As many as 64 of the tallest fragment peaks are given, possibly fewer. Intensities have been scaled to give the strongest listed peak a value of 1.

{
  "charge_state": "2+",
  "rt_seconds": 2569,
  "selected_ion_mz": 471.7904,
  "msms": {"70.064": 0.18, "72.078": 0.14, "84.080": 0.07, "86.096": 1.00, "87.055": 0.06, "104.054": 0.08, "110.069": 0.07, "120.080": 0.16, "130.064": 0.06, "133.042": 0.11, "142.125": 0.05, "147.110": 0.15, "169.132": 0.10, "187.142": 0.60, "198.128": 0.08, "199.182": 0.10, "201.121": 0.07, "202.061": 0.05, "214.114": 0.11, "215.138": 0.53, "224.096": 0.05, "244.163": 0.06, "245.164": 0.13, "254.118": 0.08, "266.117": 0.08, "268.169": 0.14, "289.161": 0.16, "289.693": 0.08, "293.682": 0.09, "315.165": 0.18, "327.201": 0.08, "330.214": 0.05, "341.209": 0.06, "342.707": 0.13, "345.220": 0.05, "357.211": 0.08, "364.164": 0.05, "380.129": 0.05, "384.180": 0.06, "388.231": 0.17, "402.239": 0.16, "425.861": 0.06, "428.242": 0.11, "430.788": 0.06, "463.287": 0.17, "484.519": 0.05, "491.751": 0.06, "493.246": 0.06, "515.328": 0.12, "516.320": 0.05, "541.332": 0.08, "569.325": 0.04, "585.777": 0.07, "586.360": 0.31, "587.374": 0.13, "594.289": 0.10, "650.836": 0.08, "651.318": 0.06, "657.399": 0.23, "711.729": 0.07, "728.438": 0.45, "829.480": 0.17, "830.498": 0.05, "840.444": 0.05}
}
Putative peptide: ITAAALVNR[+14.0157] 0.60
What each peak is:
mz,ion
402.239,y(3) +VNR[+14.0157]
515.328,y(4) +L
586.360,y(5) +A
293.682,y(5)++
657.399,y(6) +A
728.438,y(7) +A
829.480,y(8) +T
215.138,b(2) +IT
357.211,b(4) +AA
428.242,b(5) +A
541.332,b(6) +L
569.325,y(5)-NH3
268.169,b(3)-H2O
187.142,a(2)
315.165,internal TAAA
327.201,internal LVN
72.078,Imm-V
86.096,Imm-L/I
87.055,Imm-N

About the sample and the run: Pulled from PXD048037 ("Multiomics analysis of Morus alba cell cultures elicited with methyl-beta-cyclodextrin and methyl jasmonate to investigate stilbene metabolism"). This one is from Morus alba. Sample conditions: material: suspension culture cells; extract: total protein, phenol extraction, tryptic digest. Cleaved with trypsin. MS instrument: 6550 iFunnel Q-TOF LC/MS | fragmentation: CID.